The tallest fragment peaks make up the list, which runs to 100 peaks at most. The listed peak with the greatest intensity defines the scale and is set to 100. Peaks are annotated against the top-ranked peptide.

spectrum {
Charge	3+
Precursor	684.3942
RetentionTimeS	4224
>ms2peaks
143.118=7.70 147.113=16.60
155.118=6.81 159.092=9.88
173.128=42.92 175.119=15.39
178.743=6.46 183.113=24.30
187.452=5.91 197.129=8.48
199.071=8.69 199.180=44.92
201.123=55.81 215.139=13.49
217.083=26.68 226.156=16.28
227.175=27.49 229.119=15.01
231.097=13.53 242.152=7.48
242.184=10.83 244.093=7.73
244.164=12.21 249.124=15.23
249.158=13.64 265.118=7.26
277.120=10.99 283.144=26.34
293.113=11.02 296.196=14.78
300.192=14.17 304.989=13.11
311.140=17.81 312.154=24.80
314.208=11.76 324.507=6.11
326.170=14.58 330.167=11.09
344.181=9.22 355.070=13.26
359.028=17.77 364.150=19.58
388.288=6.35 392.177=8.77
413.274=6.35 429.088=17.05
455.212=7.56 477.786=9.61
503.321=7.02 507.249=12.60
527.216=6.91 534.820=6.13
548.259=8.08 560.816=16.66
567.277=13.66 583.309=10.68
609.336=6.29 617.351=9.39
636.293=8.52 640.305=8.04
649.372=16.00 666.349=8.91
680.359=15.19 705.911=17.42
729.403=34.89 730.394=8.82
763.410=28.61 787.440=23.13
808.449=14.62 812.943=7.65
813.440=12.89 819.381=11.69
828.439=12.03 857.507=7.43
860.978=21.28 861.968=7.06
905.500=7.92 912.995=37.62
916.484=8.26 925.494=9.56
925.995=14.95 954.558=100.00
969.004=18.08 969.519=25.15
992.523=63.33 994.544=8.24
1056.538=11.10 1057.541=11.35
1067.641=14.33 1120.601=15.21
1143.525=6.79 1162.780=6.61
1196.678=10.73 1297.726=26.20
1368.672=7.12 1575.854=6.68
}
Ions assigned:
| m/z | ion |
|---|---|
| 175.12 | y1 |
| 992.52 | y8 |
| 1120.60 | y9 |
| 560.82 | y9++ |
| 617.35 | y10++ |
| 763.41 | y12++ |
| 812.94 | y13++ |
| 913.00 | y15++ |
| 227.18 | b2 |
| 314.21 | b3 |
| 860.98 | y14-NH3++ |
| 296.20 | b3-H2O |
| 199.18 | a2 |
| 300.19 | int SLV |
| 413.27 | int LSLV |
| 813.44 | y13++ M+1 |
Candidate: ILSLVYEIKPELHQNVR - very high
Chemical formula: C94H155N25O26
Theoretical neutral mass: 2050.1575 Da
Explained intensity: 23%
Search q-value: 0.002

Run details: Proteolysis: trypsin. The instrument was Q Exactive HF-X, and the fragmentation method was HCD.